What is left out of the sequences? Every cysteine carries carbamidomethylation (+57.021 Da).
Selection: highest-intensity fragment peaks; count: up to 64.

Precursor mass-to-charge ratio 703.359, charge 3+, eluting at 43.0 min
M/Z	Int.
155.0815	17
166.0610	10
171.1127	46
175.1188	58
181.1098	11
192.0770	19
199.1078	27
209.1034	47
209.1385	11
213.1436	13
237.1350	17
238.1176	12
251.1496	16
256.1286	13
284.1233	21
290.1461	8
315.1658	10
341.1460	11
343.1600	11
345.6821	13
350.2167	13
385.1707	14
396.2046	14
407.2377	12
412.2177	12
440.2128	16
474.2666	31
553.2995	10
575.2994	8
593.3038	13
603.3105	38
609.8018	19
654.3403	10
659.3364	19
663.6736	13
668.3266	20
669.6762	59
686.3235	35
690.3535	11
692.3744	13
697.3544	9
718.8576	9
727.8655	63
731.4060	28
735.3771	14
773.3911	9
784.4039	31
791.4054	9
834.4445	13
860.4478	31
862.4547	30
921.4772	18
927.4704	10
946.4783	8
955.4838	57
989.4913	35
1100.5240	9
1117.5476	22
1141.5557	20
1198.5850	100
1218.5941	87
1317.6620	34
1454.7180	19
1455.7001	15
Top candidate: TPGEGVIHVTQEEKEAIDR
How sure: 0.99
Formula: C89H146N26O33; Calculated monoisotopic mass: 2107.0546 Da; Matched intensity: 70%; Bond coverage: 16 of 18; Residues whose order the peaks leave open: G5-V6, A16-I17
Assignments: y1+ at 175.1188, y2+ at 290.1461, y4+ at 474.2666, y5+ at 603.3105, y6+ at 731.4060, y7+ at 860.4478, y8+ at 989.4913, y9+ at 1117.5476, y10+ at 1218.5941, y10++ at 609.8018, y11+ at 1317.6620, y11++ at 659.3364, y12+ at 1454.7180, y12++ at 727.8655, y13++ at 784.4039, y15++ at 862.4547, y17++ at 955.4838, y18+++ at 669.6762, b2+ at 199.1078, b3+ at 256.1286, b4+ at 385.1707, b7+ at 654.3403, b8+ at 791.4054, b8++ at 396.2046, y9-NH3+ at 1100.5240, y12-H2O++ at 718.8576, y17-H2O++ at 946.4783, b3-H2O+ at 238.1176, b8-H2O+ at 773.3911, a2+ at 171.1127, precursor-H2O+++ at 697.3544, internal-PG at 155.0815, internal-HV-CO at 209.1385, internal-HV at 237.1350, internal-IH at 251.1496, internal-PGE at 284.1233, internal-PGEG at 341.1460, internal-GEGV at 343.1600, internal-VIH at 350.2167, internal-GVIH at 407.2377, internal-PGEGV at 440.2128, internal-PGEGVI at 553.2995

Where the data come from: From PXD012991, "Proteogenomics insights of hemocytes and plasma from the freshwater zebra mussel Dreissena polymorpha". The sample originates from Dreissena polymorpha. Proteolysis was carried out with trypsin. These spectra were measured on Q Exactive.